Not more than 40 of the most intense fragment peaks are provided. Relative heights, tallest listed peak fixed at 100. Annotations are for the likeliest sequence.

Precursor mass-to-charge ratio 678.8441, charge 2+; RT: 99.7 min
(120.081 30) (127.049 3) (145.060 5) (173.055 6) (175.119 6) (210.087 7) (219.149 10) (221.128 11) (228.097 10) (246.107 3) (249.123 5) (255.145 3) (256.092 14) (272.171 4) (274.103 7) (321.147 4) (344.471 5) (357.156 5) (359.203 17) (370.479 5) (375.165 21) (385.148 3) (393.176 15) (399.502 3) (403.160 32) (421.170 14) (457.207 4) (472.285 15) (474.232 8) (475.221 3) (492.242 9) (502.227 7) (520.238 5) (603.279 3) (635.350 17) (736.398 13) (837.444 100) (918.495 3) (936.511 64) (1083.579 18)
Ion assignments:
ion	m/z
y1	175.119
y7	837.444
y8	936.511
y9	1083.579
b3	274.103
b4	421.170
b5	520.238
y8-H2O	918.495
b3-H2O	256.092
b4-H2O	403.160
b5-H2O	502.227
a3	246.107
a4	393.176
a5	492.242
imm. F	120.081
Sequence: ASDFVLAVESYR [0.70]; other [0.30]

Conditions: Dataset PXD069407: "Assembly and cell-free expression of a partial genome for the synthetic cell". Sample conditions: material: cell-free expression reaction (PURE system); time: 16 h at 37 °C; extract: tryptic digest. Proteins were proteolysed with trypsin. Data were collected on Q Exactive.